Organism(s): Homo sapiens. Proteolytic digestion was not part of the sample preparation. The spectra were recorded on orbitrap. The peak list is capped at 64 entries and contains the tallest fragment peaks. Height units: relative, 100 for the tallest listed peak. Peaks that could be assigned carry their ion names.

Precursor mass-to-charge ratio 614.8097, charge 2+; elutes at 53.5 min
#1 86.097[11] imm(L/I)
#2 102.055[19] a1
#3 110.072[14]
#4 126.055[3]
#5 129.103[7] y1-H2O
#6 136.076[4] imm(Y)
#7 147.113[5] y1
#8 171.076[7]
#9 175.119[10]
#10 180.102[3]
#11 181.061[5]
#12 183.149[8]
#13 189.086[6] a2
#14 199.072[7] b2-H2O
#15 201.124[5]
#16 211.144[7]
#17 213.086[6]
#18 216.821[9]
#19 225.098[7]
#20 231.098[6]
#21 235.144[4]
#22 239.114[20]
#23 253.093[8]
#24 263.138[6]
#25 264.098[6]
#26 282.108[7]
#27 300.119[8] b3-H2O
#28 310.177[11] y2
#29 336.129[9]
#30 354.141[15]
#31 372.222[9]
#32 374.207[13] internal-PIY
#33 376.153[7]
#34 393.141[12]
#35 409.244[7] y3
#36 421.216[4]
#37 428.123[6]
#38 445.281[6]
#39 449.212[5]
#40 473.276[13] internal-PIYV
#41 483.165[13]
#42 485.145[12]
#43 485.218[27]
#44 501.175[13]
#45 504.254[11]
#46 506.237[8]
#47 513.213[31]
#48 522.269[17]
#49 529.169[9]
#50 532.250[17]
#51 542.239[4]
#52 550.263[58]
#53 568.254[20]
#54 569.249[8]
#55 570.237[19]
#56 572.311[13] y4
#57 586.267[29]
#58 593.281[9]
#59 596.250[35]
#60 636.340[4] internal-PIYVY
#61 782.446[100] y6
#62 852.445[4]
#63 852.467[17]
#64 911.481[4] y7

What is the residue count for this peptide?
Number of residues: 10.

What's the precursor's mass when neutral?
That works out to 1227.605 Da: (m/z − 1.00728) × 2.

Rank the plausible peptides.
ESTEPIYVYK 99%

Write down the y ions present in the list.
y1, y2, y3, y4, y6 and y7.